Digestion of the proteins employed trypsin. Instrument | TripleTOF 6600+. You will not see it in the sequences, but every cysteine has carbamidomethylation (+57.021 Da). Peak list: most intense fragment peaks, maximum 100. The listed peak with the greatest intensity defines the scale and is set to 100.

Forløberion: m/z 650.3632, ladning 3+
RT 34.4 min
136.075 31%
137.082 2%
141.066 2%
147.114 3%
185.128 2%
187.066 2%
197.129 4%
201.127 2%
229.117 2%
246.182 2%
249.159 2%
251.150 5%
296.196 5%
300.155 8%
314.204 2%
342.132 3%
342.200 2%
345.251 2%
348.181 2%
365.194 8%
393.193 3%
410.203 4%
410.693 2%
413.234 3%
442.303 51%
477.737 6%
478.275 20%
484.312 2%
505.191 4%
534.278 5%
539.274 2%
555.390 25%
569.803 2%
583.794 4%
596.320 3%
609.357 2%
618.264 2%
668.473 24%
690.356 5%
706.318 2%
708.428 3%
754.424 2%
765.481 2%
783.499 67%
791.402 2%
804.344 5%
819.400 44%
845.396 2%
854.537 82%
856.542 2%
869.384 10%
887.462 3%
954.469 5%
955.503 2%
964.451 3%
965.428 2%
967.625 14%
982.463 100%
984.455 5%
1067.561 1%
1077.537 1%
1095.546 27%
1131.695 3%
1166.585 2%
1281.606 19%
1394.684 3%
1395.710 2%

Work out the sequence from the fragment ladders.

From precursor m/z 650.3632 and charge 3+, the neutral mass comes to 1948.068 Da.

y ions: C-terminus first, starting mass water plus a proton (19.018):
y1 147.114: +128.096 = K
y2 246.182: +99.068 = V
y3 345.251: +99.069 = V
y4 442.303: +97.052 = P
y5 555.390: +113.087 = L/I
y6 668.473: +113.083 = L/I
y7 783.499: +115.026 = D
y8 854.537: +71.038 = A
y9 967.625: +113.088 = L/I
Step from the final y ion to the whole peptide (MH+): 981.45 = a gap (residues unknown)

The b-ion series, read from the N-terminus, with a start of 1.007 (one proton):
b2 251.150: +250.143 = a gap consistent with H + L/I
b3 365.194: +114.044 = N
b4 478.275: +113.081 = L/I
b6 690.356: +212.081 = a gap consistent with D + P
b7 819.400: +129.044 = E
b8 982.463: +163.063 = Y
b9 1095.546: +113.083 = L/I
b10 1166.585: +71.039 = A
b11 1281.606: +115.021 = D
b12 1394.684: +113.078 = L/I

Putting the steps together: {250.143}NL{212.081}EYLADLLPVVK. This is not a full sequence. Any L could be I.

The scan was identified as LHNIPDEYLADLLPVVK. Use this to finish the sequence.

Gap 250.143 -> LH (250.143)
Gap 212.081 -> PD (212.080)
Calculated mass 1948.067 Da; observed 1948.068 Da.

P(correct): 0.99
Fragment matches: 147.114 [y1+], 246.182 [y2+], 345.251 [y3+], 442.303 [y4+], 555.390 [y5+], 668.473 [y6+], 783.499 [y7+], 854.537 [y8+], 967.625 [y9+], 484.312 [y9++], 251.150 [b2+], 365.194 [b3+], 478.275 [b4+], 690.356 [b6+], 819.400 [b7+], 410.203 [b7++], 982.463 [b8+], 1095.546 [b9+], 1166.585 [b10+], 583.794 [b10++], 1281.606 [b11+], 1394.684 [b12+], 765.481 [y7-H2O+], 964.451 [b8-H2O+], 965.428 [b8-NH3+], 1077.537 [b9-H2O+], 539.274 [b9-H2O++], 791.402 [a7+], 954.469 [a8+], 185.128 [int LA], 197.129 [int PV], 229.117 [int DL], 296.196 [int PVV], 300.155 [int LAD], 342.132 [int PDE], 342.200 [int DLL], 505.191 [int PDEY], 136.075 [Y immonium]